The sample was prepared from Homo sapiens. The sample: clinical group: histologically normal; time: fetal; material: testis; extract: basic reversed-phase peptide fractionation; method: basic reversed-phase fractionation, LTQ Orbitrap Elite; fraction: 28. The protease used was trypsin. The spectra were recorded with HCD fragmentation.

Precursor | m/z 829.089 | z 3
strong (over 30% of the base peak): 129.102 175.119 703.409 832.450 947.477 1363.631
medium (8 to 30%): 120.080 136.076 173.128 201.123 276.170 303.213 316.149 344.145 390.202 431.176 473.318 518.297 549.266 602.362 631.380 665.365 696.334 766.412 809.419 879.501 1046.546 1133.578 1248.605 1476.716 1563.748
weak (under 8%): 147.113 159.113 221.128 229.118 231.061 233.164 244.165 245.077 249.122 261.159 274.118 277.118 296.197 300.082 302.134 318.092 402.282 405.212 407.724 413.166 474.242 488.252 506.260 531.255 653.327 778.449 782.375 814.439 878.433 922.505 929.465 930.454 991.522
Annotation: y8 947.477; y7 832.450; y6 703.409; y12 1363.631; y1 175.119; imm F 120.080; y9 1046.546; internal LS 201.123; y4 473.318; y10 1133.578; y11 1248.605; y5 602.362; b6 809.419; internal LS-CO 173.128; b5 696.334; y14 1563.748; b4 549.266; internal SLDD 431.176; internal EFL 390.202; y2 303.213; internal FK 276.170; internal SLD 316.149; internal KEFL 518.297; y13 1476.716; internal LDD 344.145; y3 402.282; y7-H2O 814.439; internal EF 277.118; y8^2 474.242; internal DDS 318.092; y8-H2O 929.465; internal LD 229.118; internal FL 261.159; b8-H2O 991.522; y8-NH3 930.454; internal DDS-H2O 300.082; b7 922.505; internal DE 245.077; y7-H2O^2 407.724; internal FL-CO 233.164; b4-H2O 531.255; b6^2 405.212; internal DSV 302.134; internal EF-CO 249.122; y14^2 782.375; b2-H2O 274.118; internal DD 231.061
Plausible peptides: {"[Carbamyl]-TFKEFLLSLDDSVDETEAVKR": "near certain"}
Modified residues: carbamylation on the N-terminus; Chemical formula: C109H173N27O39; Theoretical neutral mass: 2484.2384 Da; Protein match: Serrate RNA effector molecule homolog (SRRT, Q9BXP5); Observed mass: 2484.245 Da; Residues the ladder does not order: T1-E4